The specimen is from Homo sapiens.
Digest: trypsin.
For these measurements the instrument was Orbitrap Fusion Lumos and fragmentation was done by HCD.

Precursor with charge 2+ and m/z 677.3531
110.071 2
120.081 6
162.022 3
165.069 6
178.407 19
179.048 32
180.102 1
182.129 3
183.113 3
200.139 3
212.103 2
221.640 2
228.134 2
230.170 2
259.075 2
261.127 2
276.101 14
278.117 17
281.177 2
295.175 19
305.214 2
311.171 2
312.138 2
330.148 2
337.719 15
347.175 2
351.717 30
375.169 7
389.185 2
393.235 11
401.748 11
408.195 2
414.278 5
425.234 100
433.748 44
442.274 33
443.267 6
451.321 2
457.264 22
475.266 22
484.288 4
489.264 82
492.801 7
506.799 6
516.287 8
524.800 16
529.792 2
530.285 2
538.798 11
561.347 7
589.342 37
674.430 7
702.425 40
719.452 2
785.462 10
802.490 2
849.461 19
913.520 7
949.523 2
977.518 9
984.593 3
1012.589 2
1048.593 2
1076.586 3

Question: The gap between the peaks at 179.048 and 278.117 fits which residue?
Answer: For a gap of 99.069, the match is valine (V), with residue mass 99.068.

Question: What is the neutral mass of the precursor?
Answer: Taking the proton mass 1.00728 off the m/z and then multiplying by 2 gives 1352.692 Da.

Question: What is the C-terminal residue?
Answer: Cysteine, C.

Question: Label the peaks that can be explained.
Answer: {"y1 +C(cam)": 179.048, "y2 +V": 278.117, "b1 +(tmtpro)-H": 442.274, "b2 +F": 589.342, "b3 +I": 702.425, "b4 +M(ox)": 849.461, "b4++": 425.234, "b5 +Q": 977.518, "b5++": 489.264, "b6 +V": 1076.586, "b6++": 538.798, "b4-CH4SO": 785.462, "b5-CH4SO": 913.520, "b6-CH4SO": 1012.589, "b6-H2O++": 529.792, "b6-NH3++": 530.285, "a1": 414.278, "a2": 561.347, "a3": 674.430, "a5": 949.523, "a6": 1048.593, "internal-QV-CO": 200.139, "internal-QV": 228.134, "internal-IM(ox)": 261.127, "internal-M(ox)Q": 276.101, "internal-M(ox)QV": 375.169, "internal-IM(ox)Q": 389.185, "internal-FIM(ox)": 408.195, "immonium H": 110.071, "immonium F": 120.081, "intact tag": 305.214}

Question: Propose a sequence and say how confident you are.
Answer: (tmtpro)-HFIM(ox)QVVC(cam) (99%)